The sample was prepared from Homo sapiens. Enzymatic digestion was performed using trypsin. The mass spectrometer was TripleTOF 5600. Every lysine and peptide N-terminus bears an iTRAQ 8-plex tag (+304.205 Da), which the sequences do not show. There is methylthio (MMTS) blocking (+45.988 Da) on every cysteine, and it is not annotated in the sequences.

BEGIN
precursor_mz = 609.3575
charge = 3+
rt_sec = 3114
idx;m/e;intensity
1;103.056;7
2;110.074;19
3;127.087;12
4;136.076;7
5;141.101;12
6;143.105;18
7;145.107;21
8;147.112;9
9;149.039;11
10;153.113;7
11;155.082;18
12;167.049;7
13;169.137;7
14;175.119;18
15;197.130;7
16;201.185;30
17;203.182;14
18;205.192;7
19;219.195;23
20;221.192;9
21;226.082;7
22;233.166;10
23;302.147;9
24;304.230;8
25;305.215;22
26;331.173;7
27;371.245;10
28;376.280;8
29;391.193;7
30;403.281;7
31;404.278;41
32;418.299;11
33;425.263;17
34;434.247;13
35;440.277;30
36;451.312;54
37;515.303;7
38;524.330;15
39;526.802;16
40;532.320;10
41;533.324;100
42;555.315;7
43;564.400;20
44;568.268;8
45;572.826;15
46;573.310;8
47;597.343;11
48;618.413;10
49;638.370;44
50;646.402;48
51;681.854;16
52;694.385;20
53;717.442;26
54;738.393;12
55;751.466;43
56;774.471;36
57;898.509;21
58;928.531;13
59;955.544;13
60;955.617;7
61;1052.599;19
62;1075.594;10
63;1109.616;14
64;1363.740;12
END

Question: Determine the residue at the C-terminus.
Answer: Arginine [R].

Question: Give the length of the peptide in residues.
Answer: It contains 14 residues.

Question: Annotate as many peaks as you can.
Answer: 110.074 is H immonium; 127.087 is internal GP-28; 155.082 is internal GP; 175.119 is y1; 302.147 is internal PGF; 376.280 is a1; 404.278 is b1; 425.263 is y3; 524.330 is y4; 526.802 is y9^2+; 533.324 is b2; 555.315 is y10^2+; 618.413 is a3; 638.370 is y5; 646.402 is b3; 717.442 is b4; 751.466 is y6; 774.471 is b5; 898.509 is y7; 928.531 is b7; 955.544 is y8; 1052.599 is y9; 1075.594 is b8; 1109.616 is y10

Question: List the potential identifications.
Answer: VEIAGPGFINVHLR (99%)

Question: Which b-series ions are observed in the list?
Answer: b1, b2, b3, b4, b5, b7 and b8.